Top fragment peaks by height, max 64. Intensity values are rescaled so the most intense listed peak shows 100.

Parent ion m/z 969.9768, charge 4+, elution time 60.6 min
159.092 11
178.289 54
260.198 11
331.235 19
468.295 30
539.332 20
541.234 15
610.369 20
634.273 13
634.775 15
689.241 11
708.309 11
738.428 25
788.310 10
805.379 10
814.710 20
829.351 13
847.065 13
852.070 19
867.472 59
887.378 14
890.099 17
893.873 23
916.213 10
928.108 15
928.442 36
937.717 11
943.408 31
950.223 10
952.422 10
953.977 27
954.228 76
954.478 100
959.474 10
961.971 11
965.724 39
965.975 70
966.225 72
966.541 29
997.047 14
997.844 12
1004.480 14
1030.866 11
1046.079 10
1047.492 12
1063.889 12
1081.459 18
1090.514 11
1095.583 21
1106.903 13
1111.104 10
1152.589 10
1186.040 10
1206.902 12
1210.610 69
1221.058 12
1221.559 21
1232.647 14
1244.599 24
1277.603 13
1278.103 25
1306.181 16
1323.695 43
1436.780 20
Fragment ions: 260.198 = y2 | 331.235 = y3 | 468.295 = y4 | 539.332 = y5 | 610.369 = y6 | 738.428 = y7 | 867.472 = y8 | 966.541 = y9 | 1095.583 = y10 | 1210.610 = y11 | 1323.695 = y12 | 1436.780 = y13 | 1046.079 = y19^2 | 689.241 = b6 | 788.310 = b7 | 887.378 = b8 | 1081.459 = b10 | 541.234 = b10^2 | 634.273 = b11^2 | 829.351 = b14^2 | 893.873 = b15^2 | 943.408 = b16^2 | 1221.058 = b21^2 | 1277.603 = b22^2 | 852.070 = b22^3 | 928.108 = b24^3 | 953.977 = p-CH4SO^4 | 965.724 = p-NH3^4 | 159.092 = Imm-W | 634.775 = b11^2 M+1 | 928.442 = b24^3 M+1 | 954.228 = p-CH4SO^4 M+1 | 954.478 = p-CH4SO^4 M+2 | 965.975 = p-NH3^4 M+1 | 966.225 = p-NH3^4 M+2 | 1221.559 = b21^2 M+1 | 1278.103 = b22^2 M+1
Proposed sequence: M[Oxidation]SMGHEVVGHWFNEEVKENLALLDEVEQAAHALK (toss-up, 50%); alternatively MSM[Oxidation]GHEVVGHWFNEEVKENLALLDEVEQAAHALK (toss-up, 50%)
Positional isomers that this scan does not fully resolve.
Protein: UPF0231 protein YacL (yacL, P0A8E6) | Position in protein: 17-50 | Species: Escherichia coli

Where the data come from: Material from Escherichia coli was analysed. Whole-cell cross-linking of E. coli, RpoB pull-down, digestion, peptide size-exclusion chromatography fractionation; LC-MS/MS on Orbitrap Fusion Lumos. Experimental condition: fraction: peptide SEC fraction 5. The protease here was trypsin. Acquired on Orbitrap Fusion Lumos with HCD.